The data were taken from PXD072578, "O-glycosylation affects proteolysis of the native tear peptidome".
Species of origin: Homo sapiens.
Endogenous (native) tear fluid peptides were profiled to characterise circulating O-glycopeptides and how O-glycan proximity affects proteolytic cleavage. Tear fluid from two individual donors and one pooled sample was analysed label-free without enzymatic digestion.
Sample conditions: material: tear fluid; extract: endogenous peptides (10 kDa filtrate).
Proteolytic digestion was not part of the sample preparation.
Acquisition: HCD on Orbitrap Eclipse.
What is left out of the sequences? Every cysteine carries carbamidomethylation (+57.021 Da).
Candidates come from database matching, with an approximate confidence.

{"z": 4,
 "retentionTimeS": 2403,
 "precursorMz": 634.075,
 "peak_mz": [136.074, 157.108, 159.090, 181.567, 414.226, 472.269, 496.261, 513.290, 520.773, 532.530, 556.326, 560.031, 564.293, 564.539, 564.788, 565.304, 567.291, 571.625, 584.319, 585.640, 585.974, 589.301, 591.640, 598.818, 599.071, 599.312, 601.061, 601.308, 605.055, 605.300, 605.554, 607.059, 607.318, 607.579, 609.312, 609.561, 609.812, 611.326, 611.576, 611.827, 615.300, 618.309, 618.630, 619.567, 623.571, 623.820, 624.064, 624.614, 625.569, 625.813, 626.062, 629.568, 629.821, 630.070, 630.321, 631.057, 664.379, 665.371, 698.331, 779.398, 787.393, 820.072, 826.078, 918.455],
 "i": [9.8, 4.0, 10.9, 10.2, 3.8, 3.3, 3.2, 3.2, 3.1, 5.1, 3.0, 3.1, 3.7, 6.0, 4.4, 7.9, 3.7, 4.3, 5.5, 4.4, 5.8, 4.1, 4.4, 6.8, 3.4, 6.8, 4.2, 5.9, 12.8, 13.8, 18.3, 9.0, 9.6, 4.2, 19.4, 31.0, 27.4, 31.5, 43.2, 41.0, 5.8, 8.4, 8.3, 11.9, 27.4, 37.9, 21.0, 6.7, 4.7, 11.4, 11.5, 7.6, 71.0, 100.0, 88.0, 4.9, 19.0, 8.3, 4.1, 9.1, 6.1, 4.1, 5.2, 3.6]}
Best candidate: RAWVAWRNRCQNRDVRQYV - 90%
Modified residues: only the fixed ones
Elemental formula: C109H169N41O28S
Cleavages seen: 9 of 18
Source protein: Lysozyme C (LYZ, P61626)
Observed mass: 2532.271 Da
Order taken from the database: R1-W3, W6-N8, Q11-R13, R16-V19
Peak identities:
prec-NH3⁴⁺+i: 630.070
prec-NH3⁴⁺+2i: 630.321
prec-NH3⁴⁺: 629.821
y5: 664.379
imm(W): 159.090
imm(Y): 136.074
y6: 779.398
y4: 565.304
prec-H2O⁴⁺: 629.568
b9²⁺: 598.818
b13³⁺+i: 585.974
b5: 584.319
b13³⁺: 585.640
y9²⁺: 589.301
b3: 414.226
b5-NH3: 567.291
y7-NH3: 918.455
b4: 513.290
b4-NH3: 496.261
b8²⁺: 520.773